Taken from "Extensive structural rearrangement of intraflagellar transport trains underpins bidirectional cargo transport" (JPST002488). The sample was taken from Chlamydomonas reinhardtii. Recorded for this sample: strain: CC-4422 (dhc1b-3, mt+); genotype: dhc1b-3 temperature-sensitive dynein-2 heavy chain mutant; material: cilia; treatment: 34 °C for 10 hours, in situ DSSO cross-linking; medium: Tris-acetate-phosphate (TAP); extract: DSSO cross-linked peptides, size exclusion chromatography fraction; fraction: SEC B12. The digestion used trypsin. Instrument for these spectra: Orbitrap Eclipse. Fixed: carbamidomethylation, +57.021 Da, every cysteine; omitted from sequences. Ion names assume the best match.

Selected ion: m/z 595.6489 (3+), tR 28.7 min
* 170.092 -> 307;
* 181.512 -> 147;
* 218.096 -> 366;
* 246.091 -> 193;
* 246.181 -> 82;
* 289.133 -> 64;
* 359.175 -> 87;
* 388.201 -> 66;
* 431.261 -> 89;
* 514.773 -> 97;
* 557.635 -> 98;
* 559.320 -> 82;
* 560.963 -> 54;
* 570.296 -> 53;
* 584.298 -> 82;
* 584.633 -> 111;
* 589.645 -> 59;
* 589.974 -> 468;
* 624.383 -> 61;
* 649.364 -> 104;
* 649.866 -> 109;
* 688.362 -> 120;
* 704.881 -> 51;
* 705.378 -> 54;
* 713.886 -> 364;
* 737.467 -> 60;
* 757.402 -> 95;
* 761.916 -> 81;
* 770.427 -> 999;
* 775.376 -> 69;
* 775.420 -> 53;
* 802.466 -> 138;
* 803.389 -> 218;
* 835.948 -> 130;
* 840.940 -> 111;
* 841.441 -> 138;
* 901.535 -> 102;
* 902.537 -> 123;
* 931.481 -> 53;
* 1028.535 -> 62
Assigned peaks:
246.18 → y2 +VK
431.26 → y4 +GQ
559.32 → y5 +Q
688.36 → y6 +E
803.39 → y7 +D
931.48 → y8 +K
1028.54 → y9 +P
514.77 → y9++
649.36 → y11++ +RL
713.89 → y12++ +E
770.43 → y13++ +I
835.95 → y14++ +M
557.64 → y14+++
246.09 → b2 +NM
359.18 → b3 +I
757.40 → b6 +ERL
704.88 → y12-H2O++
705.38 → y12-NH3++
761.92 → y13-NH3++
218.10 → a2
589.65 → prec-H2O+++
589.97 → prec-NH3+++
649.87 → y11++ 13C
Hits:
- NMIERLPKDEQGQVK, confident, 99%
PTMs: none
Elemental formula: C75H129N23O25S
Calculated monoisotopic mass: 1783.9251 Da
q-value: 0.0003
Order not shown by the fragments: R5-L6, G12-Q13, V14-K15